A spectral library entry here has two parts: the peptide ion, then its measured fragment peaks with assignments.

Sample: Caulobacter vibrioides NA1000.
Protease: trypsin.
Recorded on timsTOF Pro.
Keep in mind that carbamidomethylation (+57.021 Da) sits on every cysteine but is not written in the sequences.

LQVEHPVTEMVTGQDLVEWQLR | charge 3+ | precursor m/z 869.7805
m/z: 288.202 | I: 75 y2
m/z: 416.257 | I: 161 y3
m/z: 517.269 | I: 82 b9^2
m/z: 568.791 | I: 133
m/z: 584.811 | I: 142 y9-H2O^2
m/z: 601.902 | I: 67
m/z: 602.341 | I: 766 y4
m/z: 672.850 | I: 80 y11^2
m/z: 711.861 | I: 70
m/z: 731.384 | I: 1000 y5
m/z: 794.830 | I: 66
m/z: 803.442 | I: 74 b7
m/z: 830.452 | I: 592 y6
m/z: 889.446 | I: 211 b16^2
m/z: 940.486 | I: 112
m/z: 943.536 | I: 474 y7
m/z: 1034.529 | I: 96
m/z: 1058.562 | I: 462 y8
m/z: 1160.569 | I: 199 b20^2
m/z: 1164.572 | I: 297 b10
m/z: 1183.590 | I: 73 y20^2
m/z: 1186.617 | I: 76 y9
m/z: 1234.640 | I: 209
m/z: 1243.648 | I: 202 y10
m/z: 1263.627 | I: 111
m/z: 1263.644 | I: 540 b11
m/z: 1344.691 | I: 186 y11
m/z: 1345.676 | I: 267
m/z: 1364.687 | I: 293 b12
m/z: 1549.765 | I: 295 b14
m/z: 1646.811 | I: 109
m/z: 1664.789 | I: 522 b15
m/z: 1750.889 | I: 172
m/z: 1876.940 | I: 324 b17
m/z: 2005.989 | I: 325 b18
m/z: 2164.080 | I: 127 a19
m/z: 2192.080 | I: 319 b19
m/z: 2349.135 | I: 87 y20-NH3
m/z: 2433.231 | I: 74 b21
m/z: 2607.332 | I: 482 parent
Assignment confidence: very strong, 99%

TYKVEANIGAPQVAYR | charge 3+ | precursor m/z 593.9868
m/z: 226.118 | I: 23 int PQ
m/z: 338.177 | I: 26 y2
m/z: 372.682 | I: 18
m/z: 403.708 | I: 22 b7^2
m/z: 409.219 | I: 88 y3
m/z: 446.251 | I: 24
m/z: 460.247 | I: 24 b8^2
m/z: 471.747 | I: 16
m/z: 501.771 | I: 18
m/z: 508.291 | I: 118 y4
m/z: 542.289 | I: 23
m/z: 618.339 | I: 21
m/z: 621.321 | I: 27 b5
m/z: 636.345 | I: 133 y5
m/z: 692.361 | I: 54 b6
m/z: 695.380 | I: 28
m/z: 712.395 | I: 33
m/z: 716.377 | I: 60 y6-NH3
m/z: 733.398 | I: 1000 y6
m/z: 735.383 | I: 27
m/z: 758.918 | I: 20
m/z: 766.426 | I: 21
m/z: 771.370 | I: 42
m/z: 783.439 | I: 24
m/z: 789.370 | I: 59
m/z: 789.384 | I: 46 b7-NH3
m/z: 804.441 | I: 47 y7
m/z: 806.405 | I: 280 b7
m/z: 861.455 | I: 187 y8
m/z: 863.424 | I: 45
m/z: 901.462 | I: 34 b8-H2O
m/z: 919.483 | I: 24 b8
m/z: 934.461 | I: 22
m/z: 958.479 | I: 22
m/z: 959.496 | I: 52 b9-NH3
m/z: 976.514 | I: 72 b9
m/z: 976.525 | I: 27
m/z: 977.496 | I: 23
m/z: 1030.521 | I: 23 b10-NH3
m/z: 1047.552 | I: 44 b10
Assignment confidence: very strong, 99%